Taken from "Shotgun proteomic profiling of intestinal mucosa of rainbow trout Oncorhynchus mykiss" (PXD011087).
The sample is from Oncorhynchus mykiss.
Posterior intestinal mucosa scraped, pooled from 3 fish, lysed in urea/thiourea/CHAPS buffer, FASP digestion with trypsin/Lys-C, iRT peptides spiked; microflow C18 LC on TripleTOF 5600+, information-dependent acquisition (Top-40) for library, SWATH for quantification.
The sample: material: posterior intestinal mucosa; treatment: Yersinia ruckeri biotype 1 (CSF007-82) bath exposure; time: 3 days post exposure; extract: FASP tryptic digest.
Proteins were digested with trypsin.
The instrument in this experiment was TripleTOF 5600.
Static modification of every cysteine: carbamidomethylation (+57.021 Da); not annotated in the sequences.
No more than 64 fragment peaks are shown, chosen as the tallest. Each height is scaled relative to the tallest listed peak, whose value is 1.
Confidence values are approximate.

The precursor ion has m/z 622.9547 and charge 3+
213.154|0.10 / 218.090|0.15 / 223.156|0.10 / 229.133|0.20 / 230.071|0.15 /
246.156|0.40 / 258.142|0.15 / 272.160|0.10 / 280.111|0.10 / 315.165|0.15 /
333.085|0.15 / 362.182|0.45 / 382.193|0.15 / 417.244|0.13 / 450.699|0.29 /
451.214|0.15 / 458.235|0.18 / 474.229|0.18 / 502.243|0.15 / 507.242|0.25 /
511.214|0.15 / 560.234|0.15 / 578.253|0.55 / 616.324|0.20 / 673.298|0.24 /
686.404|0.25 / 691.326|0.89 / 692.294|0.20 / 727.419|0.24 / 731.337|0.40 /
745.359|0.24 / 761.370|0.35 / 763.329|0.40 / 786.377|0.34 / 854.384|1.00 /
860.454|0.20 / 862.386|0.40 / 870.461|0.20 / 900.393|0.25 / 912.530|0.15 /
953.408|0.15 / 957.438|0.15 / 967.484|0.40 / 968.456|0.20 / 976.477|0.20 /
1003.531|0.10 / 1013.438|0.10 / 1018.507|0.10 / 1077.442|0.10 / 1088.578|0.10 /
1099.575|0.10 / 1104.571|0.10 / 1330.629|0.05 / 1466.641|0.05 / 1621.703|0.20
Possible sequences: {"(pyro)-QIHTDNAHIYICGDAR": "near certain, 99%"}
Modifications: cyclisation to pyroglutamate on the N-terminus; Calculated mass: 1865.8479 Da; Precursor mass error: -3.0 ppm; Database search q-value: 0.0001; Order not shown by the fragments: Q1-H3, T4-D5, I11-D14, A15-R16
Assigned peaks:
m/z 246.156: y2
m/z 691.326: y6
m/z 854.384: y7
m/z 967.484: y8
m/z 362.182: b3
m/z 578.253: b5
m/z 692.294: b6
m/z 763.329: b7
m/z 900.393: b8
m/z 450.699: b8 2+
m/z 507.242: b9 2+
m/z 1621.703: b14
m/z 229.133: y2-NH3
m/z 560.234: y5-H2O
m/z 673.298: y6-H2O
m/z 333.085: CGD internal